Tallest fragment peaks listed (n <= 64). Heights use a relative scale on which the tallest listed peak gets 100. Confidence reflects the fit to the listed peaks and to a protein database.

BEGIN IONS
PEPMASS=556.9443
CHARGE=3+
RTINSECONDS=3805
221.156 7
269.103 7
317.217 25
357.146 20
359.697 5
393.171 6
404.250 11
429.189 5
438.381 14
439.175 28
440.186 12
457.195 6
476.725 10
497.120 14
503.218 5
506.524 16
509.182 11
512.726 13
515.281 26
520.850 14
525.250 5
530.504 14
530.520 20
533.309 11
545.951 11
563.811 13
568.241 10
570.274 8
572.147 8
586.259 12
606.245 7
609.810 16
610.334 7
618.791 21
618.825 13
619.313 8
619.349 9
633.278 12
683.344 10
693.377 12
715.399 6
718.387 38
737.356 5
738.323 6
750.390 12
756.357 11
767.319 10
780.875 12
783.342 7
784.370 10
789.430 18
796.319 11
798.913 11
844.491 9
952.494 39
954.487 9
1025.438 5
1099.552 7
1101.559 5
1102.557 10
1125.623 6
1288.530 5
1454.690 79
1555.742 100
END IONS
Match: LTSMHFYAWQSGLK [near certain]
PTMs: none; Elemental formula: C78H113N19O20S; Calculated mass: 1667.8130 Da; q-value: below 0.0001; Precursor neutral mass: 1667.811 Da; Order not fixed by the main ion series: S3-H5, W9-Q10, G12-K14
Explained peaks: 1555.74 [y13]; 1454.69 [y12]; 952.49 [y8]; 718.39 [y6]; 515.28 [y5-NH3]; 317.22 [y3]; 789.43 [y7]; 609.81 [y10-H2O^2+]; 404.25 [y4]; 570.27 [b5]; 1099.55 [y9]; 359.70 [y6^2+]

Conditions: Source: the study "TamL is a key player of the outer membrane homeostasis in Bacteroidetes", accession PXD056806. Taxon: Flavobacterium johnsoniae. Sample details: medium: CYE medium. Protease used: trypsin. The experiment used timsTOF Pro as its mass spectrometer.